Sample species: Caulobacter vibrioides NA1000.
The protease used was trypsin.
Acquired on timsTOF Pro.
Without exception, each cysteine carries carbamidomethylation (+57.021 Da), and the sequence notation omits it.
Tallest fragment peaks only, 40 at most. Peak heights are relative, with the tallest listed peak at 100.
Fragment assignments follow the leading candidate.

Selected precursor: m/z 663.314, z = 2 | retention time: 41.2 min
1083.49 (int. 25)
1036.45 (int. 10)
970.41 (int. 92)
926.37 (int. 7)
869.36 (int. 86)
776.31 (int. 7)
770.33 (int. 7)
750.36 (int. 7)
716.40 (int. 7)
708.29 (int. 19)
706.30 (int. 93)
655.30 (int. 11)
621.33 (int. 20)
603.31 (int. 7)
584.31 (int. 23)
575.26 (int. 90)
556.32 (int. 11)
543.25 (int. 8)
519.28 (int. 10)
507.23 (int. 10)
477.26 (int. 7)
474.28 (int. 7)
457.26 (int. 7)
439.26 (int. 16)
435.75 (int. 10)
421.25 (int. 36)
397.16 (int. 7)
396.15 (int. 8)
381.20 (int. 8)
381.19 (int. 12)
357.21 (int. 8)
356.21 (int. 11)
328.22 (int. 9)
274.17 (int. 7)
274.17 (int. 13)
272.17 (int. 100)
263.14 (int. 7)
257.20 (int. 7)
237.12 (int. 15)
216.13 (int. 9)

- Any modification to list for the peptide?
  No, nothing to report.

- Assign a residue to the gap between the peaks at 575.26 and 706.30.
  Delta = 131.04; match: methionine (M) (residue mass 131.04).

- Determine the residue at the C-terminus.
  The residue is arginine (R).

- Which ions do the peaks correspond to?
  y2 272.17 | y5 575.26 | y6 706.30 | y7 869.36 | y8 970.41 | y9 1083.49 | b3 356.21 | b4 457.26 | b4-18 439.26 | b9-18 1036.45 | a3 328.22

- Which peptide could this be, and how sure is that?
  1. ELLTYMMGDPR: secure, 99%

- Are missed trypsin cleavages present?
  Missed cleavages: none.